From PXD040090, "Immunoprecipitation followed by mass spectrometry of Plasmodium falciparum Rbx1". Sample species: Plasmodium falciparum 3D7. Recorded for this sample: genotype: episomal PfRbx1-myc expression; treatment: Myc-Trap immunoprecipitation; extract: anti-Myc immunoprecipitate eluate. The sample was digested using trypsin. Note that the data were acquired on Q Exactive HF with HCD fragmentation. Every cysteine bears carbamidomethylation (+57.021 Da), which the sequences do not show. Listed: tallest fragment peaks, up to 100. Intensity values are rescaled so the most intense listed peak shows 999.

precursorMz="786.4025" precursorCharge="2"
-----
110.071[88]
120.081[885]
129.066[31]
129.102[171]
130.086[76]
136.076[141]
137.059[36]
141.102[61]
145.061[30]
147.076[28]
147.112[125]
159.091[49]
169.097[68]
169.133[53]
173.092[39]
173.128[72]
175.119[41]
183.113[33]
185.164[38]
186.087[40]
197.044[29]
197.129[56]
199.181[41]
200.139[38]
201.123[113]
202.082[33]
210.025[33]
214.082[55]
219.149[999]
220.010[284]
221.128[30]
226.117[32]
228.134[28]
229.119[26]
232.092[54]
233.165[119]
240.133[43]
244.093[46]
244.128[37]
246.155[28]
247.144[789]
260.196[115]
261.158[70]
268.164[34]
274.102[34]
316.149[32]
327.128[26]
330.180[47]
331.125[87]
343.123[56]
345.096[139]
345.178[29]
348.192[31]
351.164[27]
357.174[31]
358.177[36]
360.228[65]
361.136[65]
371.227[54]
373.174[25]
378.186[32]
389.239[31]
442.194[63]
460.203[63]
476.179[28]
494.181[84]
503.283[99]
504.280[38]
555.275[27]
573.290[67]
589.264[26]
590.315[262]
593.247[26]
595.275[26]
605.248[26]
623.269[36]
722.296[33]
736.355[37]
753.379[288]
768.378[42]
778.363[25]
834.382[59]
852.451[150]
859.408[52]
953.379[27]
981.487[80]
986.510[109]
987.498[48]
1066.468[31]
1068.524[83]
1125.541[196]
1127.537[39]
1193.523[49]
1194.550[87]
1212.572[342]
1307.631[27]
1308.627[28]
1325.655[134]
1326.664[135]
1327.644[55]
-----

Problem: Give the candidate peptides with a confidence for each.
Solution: VFLSGSEVYSNEIK
Certainty: secure, 99%

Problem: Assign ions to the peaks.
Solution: 147.112 y1 +K, 260.196 y2 +I, 389.239 y3 +E, 503.283 y4 +N, 590.315 y5 +S, 753.379 y6 +Y, 852.451 y7 +V, 981.487 y8 +E, 1068.524 y9 +S, 1125.541 y10 +G, 1212.572 y11 +S, 1325.655 y12 +L, 247.144 b2 +VF, 360.228 b3 +L, 504.280 b5 +SG, 129.102 y1-18, 130.086 y1-17, 371.227 y3-18, 573.290 y5-17, 736.355 y6-17, 1308.627 y12-17, 219.149 a2, 145.061 int SG, 173.128 int LS-28, 183.113 int LS-18, 201.123 int LS, 202.082 int SN, 214.082 int SGS-18, 229.119 int EV, 232.092 int SGS, 233.165 int FL-28, 244.093 int NE, 261.158 int FL, 274.102 int GSE, 316.149 int SEV, 330.180 int FLS-18, 331.125 int SNE, 345.178 int LSGS, 348.192 int FLS, 357.174 int NEI, 361.136 int SGSE, 373.174 int GSEV, 120.081 imm F, 136.076 imm Y, 1326.664 y12 isotope